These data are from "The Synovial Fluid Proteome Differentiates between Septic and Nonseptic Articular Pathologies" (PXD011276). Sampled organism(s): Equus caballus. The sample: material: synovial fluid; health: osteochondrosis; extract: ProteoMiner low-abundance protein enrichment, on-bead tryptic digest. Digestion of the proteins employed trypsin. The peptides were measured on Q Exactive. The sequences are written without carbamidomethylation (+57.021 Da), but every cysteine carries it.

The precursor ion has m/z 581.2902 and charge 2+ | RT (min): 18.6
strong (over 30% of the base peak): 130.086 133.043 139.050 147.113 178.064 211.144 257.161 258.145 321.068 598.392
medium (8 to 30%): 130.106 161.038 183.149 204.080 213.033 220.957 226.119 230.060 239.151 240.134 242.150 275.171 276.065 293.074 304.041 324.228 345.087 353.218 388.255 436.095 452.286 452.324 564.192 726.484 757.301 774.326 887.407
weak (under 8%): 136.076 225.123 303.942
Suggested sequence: CCDKPLLQK
Estimated confidence: 0.99
Modifications: only the fixed ones
Monoisotopic mass: 1160.5682 Da
Intensity explained: 67%
Protein: Albumin (ALB, P35747)
Location: 301-309
Precursor neutral mass: 1160.566 Da
Specificity: one end was not made by the enzyme
Order not fixed by the main ion series: P5-L6
Fragment annotation: y1-NH3 = 130.086, a1 = 133.043, y1 = 147.113, PL-CO internal = 183.149, PL internal = 211.144, LQ internal = 242.150, y2-H2O = 257.161, y2-NH3 = 258.145, y2 = 275.171, CD internal = 276.065, a2 = 293.074, b2 = 321.068, PLL internal = 324.228, y3 = 388.255, b3 = 436.095, PLLQ internal = 452.286, KPLL internal = 452.324, b4 = 564.192, y5 = 598.392, y6 = 726.484, b6-NH3 = 757.301, b6 = 774.326, b7 = 887.407